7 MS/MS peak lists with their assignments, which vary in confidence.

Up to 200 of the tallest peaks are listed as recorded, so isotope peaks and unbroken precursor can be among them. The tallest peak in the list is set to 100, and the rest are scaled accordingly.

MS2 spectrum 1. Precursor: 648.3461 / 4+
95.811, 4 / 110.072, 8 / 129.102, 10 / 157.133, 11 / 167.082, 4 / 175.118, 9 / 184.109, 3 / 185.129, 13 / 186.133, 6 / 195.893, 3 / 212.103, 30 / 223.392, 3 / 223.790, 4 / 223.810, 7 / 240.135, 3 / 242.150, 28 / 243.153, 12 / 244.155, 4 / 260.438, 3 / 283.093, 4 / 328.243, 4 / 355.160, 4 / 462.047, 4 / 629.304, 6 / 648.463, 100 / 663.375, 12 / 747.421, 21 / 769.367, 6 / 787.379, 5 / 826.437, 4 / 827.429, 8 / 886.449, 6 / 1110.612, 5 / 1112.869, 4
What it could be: {"[Carbamyl]-LTFSHGTVPNPADAILHIFQGRR": "40%"}
Neutral mass: 2589.355 Da
Interpreted peaks:
110.072,H immonium
129.102,a1
175.118,y1
240.135,b2-H2O
355.160,internal PADA
629.304,b5
663.375,y5
747.421,y13^2+
769.367,b7-H2O
787.379,b7
886.449,b8

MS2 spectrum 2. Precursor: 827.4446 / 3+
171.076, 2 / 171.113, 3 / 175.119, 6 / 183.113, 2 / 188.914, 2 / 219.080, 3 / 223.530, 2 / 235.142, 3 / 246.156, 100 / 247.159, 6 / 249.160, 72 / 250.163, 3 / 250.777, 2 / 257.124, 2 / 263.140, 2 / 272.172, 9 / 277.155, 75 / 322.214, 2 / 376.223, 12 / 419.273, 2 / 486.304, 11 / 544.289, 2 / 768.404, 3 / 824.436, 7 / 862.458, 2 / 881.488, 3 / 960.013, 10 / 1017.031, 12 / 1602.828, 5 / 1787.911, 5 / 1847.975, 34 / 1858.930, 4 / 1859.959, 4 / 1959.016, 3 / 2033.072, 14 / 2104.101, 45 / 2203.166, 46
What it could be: {"LYVANASLLTLETLDRTFPDAR at M+1": "90%"}
Formula: C111H179N29O35
Monoisotopic mass: 2478.3118 Da
Taxon: Nitrososphaera viennensis
Neutral mass: 2479.312 Da (M+1 peak)
Interpreted peaks:
171.113,internal VA
175.119,y1
235.142,internal YV-CO
246.156,y2
247.159,y2 M+1
249.160,a2
250.163,a2 M+1
257.124,internal ANA
263.140,internal YV
277.155,b2
376.223,b3
824.436,y14^2+
862.458,y7
960.013,y17^2+
1017.031,y18^2+
1847.975,y16
2033.072,y18
2104.101,y19
2203.166,y20

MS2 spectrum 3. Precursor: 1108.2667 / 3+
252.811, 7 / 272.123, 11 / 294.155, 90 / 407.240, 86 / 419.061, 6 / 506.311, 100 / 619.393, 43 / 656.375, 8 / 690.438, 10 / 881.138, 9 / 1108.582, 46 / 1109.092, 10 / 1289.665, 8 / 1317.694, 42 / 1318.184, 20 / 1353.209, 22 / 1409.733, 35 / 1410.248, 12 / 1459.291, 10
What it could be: {"[Carbamyl]-LHLVLAGNSEGAEPNADRLHASILSLAAGAALK": "40%"}
Neutral mass: 3321.778 Da
Interpreted peaks:
294.155,b2
407.240,b3
506.311,b4
619.393,b5
690.438,b6
1353.209,b26-NH3^2+

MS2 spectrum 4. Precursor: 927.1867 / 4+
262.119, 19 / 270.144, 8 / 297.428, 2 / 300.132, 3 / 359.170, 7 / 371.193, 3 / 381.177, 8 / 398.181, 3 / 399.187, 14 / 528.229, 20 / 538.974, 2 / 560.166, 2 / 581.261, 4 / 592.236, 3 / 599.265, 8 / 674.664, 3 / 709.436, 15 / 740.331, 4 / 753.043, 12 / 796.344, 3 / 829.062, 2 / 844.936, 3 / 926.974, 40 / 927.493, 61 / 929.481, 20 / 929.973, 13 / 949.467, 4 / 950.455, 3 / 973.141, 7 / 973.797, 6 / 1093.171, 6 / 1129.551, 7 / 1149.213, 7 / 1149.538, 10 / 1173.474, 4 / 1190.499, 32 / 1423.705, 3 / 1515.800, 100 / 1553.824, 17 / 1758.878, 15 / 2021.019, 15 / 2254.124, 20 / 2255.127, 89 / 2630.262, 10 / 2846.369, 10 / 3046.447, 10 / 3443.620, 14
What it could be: {"NFPATEEAGSAFNDPHYVAGN[Deamidated]TRGSHHMPLQPVR": "85%"}
Formula: C161H237N49O51S
Monoisotopic mass: 3704.7179 Da
Taxon: Nitrososphaera viennensis
Neutral mass: 3704.718 Da
Interpreted peaks:
262.119,b2
270.144,internal PAT
359.170,b3
398.181,internal PHY
399.187,internal PATE
528.229,internal PATEE
599.265,internal PATEEA
709.436,y6
929.481,y17^2+
949.467,y26^3+
973.141,y27^3+
1423.705,y26^2+
1515.800,y13
1758.878,y16
2021.019,y18
2255.127,y20
2846.369,y26
3046.447,y28

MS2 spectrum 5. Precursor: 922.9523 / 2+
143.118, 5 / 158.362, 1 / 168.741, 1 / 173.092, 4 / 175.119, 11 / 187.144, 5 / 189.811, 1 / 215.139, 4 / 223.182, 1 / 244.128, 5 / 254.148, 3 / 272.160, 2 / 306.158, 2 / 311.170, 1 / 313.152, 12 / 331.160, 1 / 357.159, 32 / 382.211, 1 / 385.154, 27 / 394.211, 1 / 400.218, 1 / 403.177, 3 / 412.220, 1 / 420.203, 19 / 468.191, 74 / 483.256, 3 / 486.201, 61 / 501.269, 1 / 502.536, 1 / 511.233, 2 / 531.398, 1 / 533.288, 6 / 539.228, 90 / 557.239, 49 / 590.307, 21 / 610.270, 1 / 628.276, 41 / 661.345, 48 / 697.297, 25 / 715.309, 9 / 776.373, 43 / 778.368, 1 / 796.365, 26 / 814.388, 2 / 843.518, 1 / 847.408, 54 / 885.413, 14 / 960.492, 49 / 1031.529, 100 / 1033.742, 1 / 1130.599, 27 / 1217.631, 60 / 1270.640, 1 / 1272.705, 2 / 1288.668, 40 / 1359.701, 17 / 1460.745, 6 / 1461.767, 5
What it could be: {"C[Pyro-carbamidomethyl]AGITAASVALADAGINMR": "70%"}
Neutral mass: 1843.890 Da
Interpreted peaks:
173.092,internal TA
175.119,y1
187.144,internal IT-CO
215.139,internal IT
244.128,internal TAA
254.148,internal GIT-H2O
272.160,internal GIT
306.158,y2
331.160,internal TAAS
357.159,a4
385.154,b4
403.177,y3-NH3
420.203,y3
468.191,b5-H2O
486.201,b5
533.288,y4
539.228,b6-H2O
557.239,b6
590.307,y5
610.270,b7-H2O
628.276,b7
661.345,y6
697.297,b8-H2O
715.309,b8
776.373,y7
796.365,b9-H2O
847.408,y8
885.413,b10
960.492,y9
1031.529,y10
1130.599,y11
1217.631,y12
1288.668,y13
1359.701,y14
1460.745,y15

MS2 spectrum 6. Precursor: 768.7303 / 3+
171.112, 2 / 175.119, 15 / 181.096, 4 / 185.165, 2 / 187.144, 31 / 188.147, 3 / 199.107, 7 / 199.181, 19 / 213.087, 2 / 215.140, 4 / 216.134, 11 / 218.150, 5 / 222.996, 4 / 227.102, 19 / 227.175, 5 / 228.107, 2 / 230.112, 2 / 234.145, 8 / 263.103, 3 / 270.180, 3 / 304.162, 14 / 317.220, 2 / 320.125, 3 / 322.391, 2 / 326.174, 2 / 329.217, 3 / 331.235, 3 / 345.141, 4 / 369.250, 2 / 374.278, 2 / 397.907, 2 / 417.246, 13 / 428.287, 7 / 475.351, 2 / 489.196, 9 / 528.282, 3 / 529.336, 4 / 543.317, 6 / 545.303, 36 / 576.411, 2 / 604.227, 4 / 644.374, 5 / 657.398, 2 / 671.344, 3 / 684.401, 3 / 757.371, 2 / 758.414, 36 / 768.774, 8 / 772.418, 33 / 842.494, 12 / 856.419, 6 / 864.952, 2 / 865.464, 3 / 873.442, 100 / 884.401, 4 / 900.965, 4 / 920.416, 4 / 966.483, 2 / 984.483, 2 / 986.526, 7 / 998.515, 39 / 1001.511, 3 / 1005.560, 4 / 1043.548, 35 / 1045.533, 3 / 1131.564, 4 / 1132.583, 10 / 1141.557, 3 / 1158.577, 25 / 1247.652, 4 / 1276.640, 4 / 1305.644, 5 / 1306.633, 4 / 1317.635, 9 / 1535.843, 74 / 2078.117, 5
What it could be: {"SKLVTGADPEFDGIDNVQIER at M+1": "90%"}
Formula: C99H159N27O36
Monoisotopic mass: 2302.1441 Da
Taxon: Nitrososphaera viennensis
Neutral mass: 2303.169 Da (M+1 peak)
Interpreted peaks:
171.112,internal GI
175.119,y1
199.107,b2-NH3
213.087,internal DP
216.134,b2
227.102,internal PE
228.107,internal PE M+1
230.112,internal TGA
263.103,internal FD
304.162,y2
320.125,internal FDG
329.217,b3
345.141,internal TGAD
417.246,y3
428.287,b4
489.196,internal DPEF
528.282,y4-NH3
529.336,b5
545.303,y4
644.374,y5
657.398,b7
757.371,y13-H2O^2+
758.414,y6
772.418,b8
856.419,y7-NH3
873.442,y7
986.526,y8
998.515,b10
1043.548,y9
1141.557,y10-NH3
1158.577,y10
1305.644,y11
1317.635,b13

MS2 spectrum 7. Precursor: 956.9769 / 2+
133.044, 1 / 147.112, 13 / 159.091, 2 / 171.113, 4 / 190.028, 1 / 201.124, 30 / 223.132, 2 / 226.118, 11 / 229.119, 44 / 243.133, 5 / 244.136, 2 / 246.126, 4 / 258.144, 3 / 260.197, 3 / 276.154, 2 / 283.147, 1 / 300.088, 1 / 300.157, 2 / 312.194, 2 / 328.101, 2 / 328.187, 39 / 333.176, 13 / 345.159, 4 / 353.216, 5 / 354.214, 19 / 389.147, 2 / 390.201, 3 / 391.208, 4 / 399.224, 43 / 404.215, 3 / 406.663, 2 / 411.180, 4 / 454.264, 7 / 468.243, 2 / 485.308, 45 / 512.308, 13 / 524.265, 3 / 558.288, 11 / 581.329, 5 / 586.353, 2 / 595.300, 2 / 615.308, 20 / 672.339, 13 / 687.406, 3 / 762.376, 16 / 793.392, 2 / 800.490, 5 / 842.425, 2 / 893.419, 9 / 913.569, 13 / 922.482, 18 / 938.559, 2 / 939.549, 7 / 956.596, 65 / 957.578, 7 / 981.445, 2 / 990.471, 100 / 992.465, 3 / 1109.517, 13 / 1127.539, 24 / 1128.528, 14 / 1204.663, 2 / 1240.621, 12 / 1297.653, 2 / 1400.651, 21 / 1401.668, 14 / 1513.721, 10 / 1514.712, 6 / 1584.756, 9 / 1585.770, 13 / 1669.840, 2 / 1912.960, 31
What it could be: {"DIVALC[Carbamidomethyl]IHPMFGPGAGEK at M+1": "99%"}
Formula: C85H134N22O24S2
Monoisotopic mass: 1910.9383 Da
Taxon: Nitrososphaera viennensis
Neutral mass: 1911.939 Da (M+1 peak)
Interpreted peaks:
133.044,C(cam) immonium
147.112,y1
171.113,internal VA
201.124,a2
226.118,internal PGA
229.119,b2
258.144,y2-H2O
276.154,y2
328.187,b3
333.176,y3
345.159,internal ALC[Carbamidomethyl]
399.224,b4
404.215,y4
411.180,internal C[Carbamidomethyl]IH
512.308,b5
524.265,internal LC[Carbamidomethyl]IH
558.288,y6
615.308,y7
672.339,b6
762.376,y8
842.425,y16^2+
893.419,y9
922.482,b8
990.471,y10
1109.517,y11-H2O
1127.539,y11
1240.621,y12
1297.653,b11
1400.651,y13
1513.721,y14
1514.712,y14 M+1
1584.756,y15
1585.770,y15 M+1

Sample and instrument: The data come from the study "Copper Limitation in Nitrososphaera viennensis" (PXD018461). Biological source: Nitrososphaera viennensis EN76. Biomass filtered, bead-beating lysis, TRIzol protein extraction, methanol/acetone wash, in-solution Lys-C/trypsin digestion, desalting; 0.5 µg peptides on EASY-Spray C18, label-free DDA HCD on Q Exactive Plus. Digest: trypsin. The instrument in this experiment was Q Exactive Plus. Multiply charged fragments may be listed at their singly charged m/z, since the data were charge-deconvoluted.